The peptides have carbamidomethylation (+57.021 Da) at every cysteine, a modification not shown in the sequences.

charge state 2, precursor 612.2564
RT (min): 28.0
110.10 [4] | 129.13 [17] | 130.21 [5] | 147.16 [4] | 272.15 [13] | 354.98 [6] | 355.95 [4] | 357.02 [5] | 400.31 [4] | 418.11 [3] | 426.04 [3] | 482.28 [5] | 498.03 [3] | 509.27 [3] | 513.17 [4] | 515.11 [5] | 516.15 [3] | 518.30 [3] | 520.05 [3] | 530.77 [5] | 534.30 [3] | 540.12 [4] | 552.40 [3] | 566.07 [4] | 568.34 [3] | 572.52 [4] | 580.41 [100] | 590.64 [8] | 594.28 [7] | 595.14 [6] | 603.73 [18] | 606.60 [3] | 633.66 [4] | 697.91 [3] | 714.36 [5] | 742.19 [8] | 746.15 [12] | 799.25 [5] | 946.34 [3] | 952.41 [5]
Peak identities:
129.13 a(1) or y(1)-H2O
147.16 y(1)
272.15 b(2)
482.28 y(4)
534.30 y(9)²⁺
714.36 a(6)
742.19 b(6)
799.25 b(7)
946.34 b(8)
952.41 y(8)
Leading candidate: RDPEEDGM(+15.99)MK
Est. probability: 90%
Alternative assignments: RDPEEDGMM(+15.99)K [10%]
Theoretical neutral mass: 1222.4958 Da | Precursor error: +2.0 ppm | Intensity explained: 22% | Bonds covered: 6 of 9 | Order taken from the database: P3-D6

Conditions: The digestion used trypsin. Which fragmentation method? HCD. Fragment tolerance: 0.5 m/z.